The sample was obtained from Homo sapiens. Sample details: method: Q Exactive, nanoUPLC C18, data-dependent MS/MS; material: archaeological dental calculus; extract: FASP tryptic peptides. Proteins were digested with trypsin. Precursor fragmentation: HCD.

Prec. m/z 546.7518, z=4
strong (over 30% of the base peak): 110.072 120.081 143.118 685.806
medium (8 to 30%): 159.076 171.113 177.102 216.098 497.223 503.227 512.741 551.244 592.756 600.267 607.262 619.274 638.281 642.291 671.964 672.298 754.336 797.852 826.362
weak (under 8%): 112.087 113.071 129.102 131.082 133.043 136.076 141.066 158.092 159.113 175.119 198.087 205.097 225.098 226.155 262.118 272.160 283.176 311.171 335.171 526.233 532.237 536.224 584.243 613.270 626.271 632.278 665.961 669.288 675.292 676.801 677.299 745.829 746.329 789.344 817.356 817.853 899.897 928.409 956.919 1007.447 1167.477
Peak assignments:
175.119 → y1 +R
536.224 → y5
607.262 → y6 +A
512.741 → y10²⁺
592.756 → y11²⁺ +C(cam)
642.291 → y12²⁺ +V
685.806 → y13²⁺ +S
754.336 → y14²⁺ +H
503.227 → y14³⁺
797.852 → y15²⁺ +S
532.237 → y15³⁺
826.362 → y16²⁺ +G
551.244 → y16³⁺
899.897 → y17²⁺ +F
600.267 → y17³⁺
928.409 → y18²⁺ +G
619.274 → y18³⁺
956.919 → y19²⁺ +G
638.281 → y19³⁺
1007.447 → y20²⁺ +T
671.964 → y20³⁺
171.113 → b2 +GL
272.160 → b3 +T
158.092 → y1-NH3
1167.477 → y11-NH3
584.243 → y11-NH3²⁺
676.801 → y13-H2O²⁺
677.299 → y13-NH3²⁺
745.829 → y14-NH3²⁺
789.344 → y15-NH3²⁺
817.356 → y16-H2O²⁺
817.853 → y16-NH3²⁺
311.171 → b4-H2O
143.118 → a2
131.082 → internal TG-CO
141.066 → internal TG-H2O
159.076 → internal TG
177.102 → internal GF-CO
198.087 → internal TGG-H2O
205.097 → internal GF
216.098 → internal TGG
225.098 → internal SH
262.118 → internal GGF
110.072 → imm(H)
112.087 → imm(R-NH3)
120.081 → imm(F)
133.043 → imm(C(cam))
672.298 → y20³⁺ M+1
746.329 → y14-NH3²⁺ M+1
Candidate peptides:
#1 GLTGGFGSHSVC(cam)GGFRAGSC(cam)GR [99%]
PTMs: carbamidomethylation on C12 and carbamidomethylation on C20
Chemical formula: C89H138N32O29S2
Precursor error: +1.5 ppm
Residues the ladder does not order: G1-L2, G13-R16, G18-G21